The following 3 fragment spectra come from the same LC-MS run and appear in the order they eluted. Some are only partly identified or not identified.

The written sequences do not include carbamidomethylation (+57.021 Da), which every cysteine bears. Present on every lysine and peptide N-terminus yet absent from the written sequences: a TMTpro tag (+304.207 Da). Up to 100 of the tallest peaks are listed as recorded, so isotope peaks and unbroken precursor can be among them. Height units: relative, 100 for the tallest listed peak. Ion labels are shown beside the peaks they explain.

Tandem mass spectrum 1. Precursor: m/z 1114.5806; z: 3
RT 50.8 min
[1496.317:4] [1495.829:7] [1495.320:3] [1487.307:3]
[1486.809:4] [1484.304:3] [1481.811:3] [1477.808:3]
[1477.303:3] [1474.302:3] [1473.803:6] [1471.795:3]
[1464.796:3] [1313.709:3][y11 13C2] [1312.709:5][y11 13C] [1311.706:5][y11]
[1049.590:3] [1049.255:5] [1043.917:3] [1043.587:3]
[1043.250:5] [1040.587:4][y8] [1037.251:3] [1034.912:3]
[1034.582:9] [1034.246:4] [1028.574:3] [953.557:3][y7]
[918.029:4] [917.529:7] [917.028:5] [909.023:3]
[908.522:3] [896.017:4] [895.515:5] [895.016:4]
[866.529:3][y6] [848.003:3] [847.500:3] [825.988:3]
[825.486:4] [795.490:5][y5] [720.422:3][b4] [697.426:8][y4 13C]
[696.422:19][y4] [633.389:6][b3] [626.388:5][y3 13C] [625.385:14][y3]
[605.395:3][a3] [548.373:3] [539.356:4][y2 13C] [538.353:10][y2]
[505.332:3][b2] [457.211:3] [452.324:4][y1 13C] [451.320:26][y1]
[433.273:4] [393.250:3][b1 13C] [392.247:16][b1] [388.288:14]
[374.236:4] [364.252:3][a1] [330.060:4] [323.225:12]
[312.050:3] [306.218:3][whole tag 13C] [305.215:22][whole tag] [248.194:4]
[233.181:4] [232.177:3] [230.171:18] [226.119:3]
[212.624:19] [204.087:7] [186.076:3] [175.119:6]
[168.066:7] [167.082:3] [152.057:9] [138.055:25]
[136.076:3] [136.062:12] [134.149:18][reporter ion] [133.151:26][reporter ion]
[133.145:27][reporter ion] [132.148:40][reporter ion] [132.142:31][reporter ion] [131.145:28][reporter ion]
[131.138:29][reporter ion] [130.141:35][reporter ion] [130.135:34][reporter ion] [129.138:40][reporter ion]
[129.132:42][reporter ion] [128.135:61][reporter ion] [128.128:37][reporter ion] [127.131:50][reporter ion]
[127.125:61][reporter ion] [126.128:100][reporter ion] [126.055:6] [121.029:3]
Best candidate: SIQSVKTS(ph)RDAS(ph)PSSSSAVASSK selected as M+2
Confidence: low
Could also be: SIQSVKT(ph)SRDAS(ph)PSSSSAVASSK selected as M+2 - very low

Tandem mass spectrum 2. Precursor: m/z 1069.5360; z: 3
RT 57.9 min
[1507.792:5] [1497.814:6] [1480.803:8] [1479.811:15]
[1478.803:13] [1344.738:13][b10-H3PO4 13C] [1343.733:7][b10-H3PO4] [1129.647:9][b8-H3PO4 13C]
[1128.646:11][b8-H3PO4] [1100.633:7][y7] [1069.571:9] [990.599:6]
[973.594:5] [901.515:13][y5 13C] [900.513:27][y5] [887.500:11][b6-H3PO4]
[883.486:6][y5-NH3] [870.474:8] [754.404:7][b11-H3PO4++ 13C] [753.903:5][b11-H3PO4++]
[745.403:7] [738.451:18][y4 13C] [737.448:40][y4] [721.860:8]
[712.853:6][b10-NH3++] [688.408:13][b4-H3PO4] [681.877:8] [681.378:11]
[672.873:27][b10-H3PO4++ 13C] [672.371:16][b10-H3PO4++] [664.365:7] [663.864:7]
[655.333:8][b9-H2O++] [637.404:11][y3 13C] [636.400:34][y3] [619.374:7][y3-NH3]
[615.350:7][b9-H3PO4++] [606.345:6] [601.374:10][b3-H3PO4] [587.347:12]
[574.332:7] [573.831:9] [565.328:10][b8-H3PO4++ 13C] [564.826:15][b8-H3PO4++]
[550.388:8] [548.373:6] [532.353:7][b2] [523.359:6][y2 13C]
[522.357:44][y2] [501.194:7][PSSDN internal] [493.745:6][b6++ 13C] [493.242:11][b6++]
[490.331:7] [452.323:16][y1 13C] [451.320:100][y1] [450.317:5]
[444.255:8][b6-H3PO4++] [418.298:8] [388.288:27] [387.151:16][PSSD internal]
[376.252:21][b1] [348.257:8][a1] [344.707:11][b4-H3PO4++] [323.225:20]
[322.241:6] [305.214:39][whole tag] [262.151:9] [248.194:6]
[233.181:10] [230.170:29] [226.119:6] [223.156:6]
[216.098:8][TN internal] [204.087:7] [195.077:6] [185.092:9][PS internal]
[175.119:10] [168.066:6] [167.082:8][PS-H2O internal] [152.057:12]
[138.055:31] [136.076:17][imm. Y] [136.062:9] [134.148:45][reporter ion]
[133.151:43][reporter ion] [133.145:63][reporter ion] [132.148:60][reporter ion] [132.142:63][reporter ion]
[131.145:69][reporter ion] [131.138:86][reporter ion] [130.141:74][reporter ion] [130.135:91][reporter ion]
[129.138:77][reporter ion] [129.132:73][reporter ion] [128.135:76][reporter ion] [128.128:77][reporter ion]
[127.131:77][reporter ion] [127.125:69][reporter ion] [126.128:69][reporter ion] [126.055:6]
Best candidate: ARS(ph)SAQLQTNYPSSDNSLYTNAK selected as M+2
Confidence: fairly high
Could also be: ARSS(ph)AQLQTNYPSSDNSLYTNAK selected as M+2 - very low
Theoretical neutral mass: 3203.5745 Da
Intensity explained: 82%

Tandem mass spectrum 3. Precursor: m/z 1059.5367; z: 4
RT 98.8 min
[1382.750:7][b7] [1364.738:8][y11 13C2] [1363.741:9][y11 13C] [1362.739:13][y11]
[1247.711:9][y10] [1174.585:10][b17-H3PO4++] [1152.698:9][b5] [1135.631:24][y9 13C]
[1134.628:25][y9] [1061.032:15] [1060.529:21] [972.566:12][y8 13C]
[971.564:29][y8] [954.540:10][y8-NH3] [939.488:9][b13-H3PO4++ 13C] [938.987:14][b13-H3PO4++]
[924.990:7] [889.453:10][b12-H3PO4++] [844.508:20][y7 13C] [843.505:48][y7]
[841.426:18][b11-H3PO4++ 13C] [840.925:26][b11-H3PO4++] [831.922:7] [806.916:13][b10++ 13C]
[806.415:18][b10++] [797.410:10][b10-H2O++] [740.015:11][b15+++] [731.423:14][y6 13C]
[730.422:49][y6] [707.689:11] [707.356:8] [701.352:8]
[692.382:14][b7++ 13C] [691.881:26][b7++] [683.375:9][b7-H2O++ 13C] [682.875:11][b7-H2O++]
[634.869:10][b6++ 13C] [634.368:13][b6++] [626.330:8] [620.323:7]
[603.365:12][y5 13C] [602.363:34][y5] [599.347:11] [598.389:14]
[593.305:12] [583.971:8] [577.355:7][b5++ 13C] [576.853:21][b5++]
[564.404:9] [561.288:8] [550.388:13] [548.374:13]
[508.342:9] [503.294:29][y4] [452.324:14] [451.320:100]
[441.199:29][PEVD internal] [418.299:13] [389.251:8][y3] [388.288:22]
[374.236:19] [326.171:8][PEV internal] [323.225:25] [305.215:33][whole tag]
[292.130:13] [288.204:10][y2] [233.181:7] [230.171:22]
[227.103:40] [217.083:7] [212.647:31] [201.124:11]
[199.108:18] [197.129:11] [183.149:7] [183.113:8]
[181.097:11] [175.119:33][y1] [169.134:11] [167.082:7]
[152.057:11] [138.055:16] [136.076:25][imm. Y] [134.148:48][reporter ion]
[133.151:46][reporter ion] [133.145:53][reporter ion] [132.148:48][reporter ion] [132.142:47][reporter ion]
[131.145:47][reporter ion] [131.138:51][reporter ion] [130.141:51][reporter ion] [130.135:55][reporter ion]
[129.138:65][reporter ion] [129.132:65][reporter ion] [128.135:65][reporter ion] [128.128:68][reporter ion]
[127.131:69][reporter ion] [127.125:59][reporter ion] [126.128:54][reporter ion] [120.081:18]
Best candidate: RKGSDDDGGDS(ph)PVQDIDTPEVDLYQLQVNTLR selected as M+1
Confidence: fairly high
Theoretical neutral mass: 4233.0724 Da
Intensity explained: 72%

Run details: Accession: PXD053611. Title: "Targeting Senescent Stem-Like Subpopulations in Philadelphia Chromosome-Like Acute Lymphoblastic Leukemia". Source species: Mus musculus. The study looks for mechanisms of therapeutic escape in CRLF2-rearranged Ph-like acute lymphoblastic leukemia patient-derived xenografts treated in vivo with the JAK inhibitor ruxolitinib. Leukemia cells harvested at five treatment timepoints from two xenograft models were combined in one TMT16 phosphoproteomics pool. The pool was fractionated, and each run is one fraction. The sample: run type: fraction series; material: leukemia cells from xenograft; health: CRLF2-rearranged Ph-like B-cell acute lymphoblastic leukemia; treatment: ruxolitinib in vivo; extract: TiO2 phosphopeptide enrichment; mixed channels: ruxolitinib 0, 3, 7, 28, 56 days in two xenograft models; fraction: 11. The sample was digested using trypsin. Fragmentation was carried out by HCD, with Q Exactive HF as the instrument.